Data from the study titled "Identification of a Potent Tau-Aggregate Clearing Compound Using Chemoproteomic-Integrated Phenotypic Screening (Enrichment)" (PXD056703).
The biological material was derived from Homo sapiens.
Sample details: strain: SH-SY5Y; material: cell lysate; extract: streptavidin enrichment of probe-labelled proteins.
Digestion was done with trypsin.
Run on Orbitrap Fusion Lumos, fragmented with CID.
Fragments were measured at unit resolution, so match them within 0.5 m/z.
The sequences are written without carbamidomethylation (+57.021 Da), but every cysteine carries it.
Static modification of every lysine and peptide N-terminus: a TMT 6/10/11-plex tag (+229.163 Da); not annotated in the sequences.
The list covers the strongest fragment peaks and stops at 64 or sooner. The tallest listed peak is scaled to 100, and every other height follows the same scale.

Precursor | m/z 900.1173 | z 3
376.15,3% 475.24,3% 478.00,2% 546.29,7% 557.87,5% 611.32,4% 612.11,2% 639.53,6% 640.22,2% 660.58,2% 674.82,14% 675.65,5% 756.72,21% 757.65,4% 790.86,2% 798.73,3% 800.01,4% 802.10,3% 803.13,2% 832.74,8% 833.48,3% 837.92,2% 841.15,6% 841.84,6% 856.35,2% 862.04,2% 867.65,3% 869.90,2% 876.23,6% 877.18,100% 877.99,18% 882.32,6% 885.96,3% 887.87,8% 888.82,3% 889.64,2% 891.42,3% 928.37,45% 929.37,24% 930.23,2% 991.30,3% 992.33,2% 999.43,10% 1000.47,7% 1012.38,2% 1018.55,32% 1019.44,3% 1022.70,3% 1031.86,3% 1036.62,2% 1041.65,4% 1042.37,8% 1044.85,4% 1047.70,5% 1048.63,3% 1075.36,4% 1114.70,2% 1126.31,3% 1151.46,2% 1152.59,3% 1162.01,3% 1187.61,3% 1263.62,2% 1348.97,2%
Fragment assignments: 611.32: y4; 674.82: b10++; 756.72: b11++; 800.01: b12++; 877.18: b14-H2O++; 885.96: b14++; 928.37: y7; 929.37: y7 isotope; 999.43: y8; 1000.47: y8 isotope; 1114.70: b8; 1187.61: y10
Matches:
#1 IPVEADFLYAYSTAPGYYSWR - 90%
Matched intensity: 51%
Protein: Caspase-3 (CASP3, P42574)
Location: 187-207
Organism: Homo sapiens